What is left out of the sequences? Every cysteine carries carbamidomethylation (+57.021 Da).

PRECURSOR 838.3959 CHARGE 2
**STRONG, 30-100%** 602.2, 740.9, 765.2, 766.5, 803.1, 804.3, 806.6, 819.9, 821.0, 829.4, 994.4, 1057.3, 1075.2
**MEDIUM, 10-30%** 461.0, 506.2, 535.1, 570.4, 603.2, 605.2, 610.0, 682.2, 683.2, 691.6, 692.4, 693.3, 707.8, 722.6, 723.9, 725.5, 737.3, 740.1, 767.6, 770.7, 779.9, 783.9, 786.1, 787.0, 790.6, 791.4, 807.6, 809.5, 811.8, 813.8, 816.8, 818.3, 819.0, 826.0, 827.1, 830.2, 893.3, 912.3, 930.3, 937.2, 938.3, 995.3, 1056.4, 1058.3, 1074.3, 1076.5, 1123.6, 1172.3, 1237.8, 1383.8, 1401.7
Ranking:
  EYFIEGTAYPVGDSK (90%)
Molecular formula: C77H110N16O26
Precursor mass error: -0.3 ppm
Matched intensity: 34%
Cleavages seen: 6 of 14
Precursor neutral mass: 1674.777 Da
Matched peaks: [(535.1, "b4-H2O+"), (602.2, "y6+"), (603.2, "y6+ iso1"), (682.2, "b5+"), (692.4, "y13++"), (765.2, "y7+"), (818.3, "y8-H2O+"), (829.4, "parent-H2O++"), (893.3, "b8-H2O+"), (937.2, "y9+"), (938.3, "y9+ iso1"), (994.4, "y10+"), (995.3, "y10+ iso1"), (1056.4, "b9-H2O+"), (1074.3, "b9+"), (1123.6, "y11+")]

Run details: In terms of species, the sample is from Pieris rapae rapae. Experimental condition: health: wild-caught adult male. Digest: trypsin. Recorded with CID fragmentation (instrument: Orbitrap Fusion Lumos). Fragment m/z values are accurate only to about 0.5.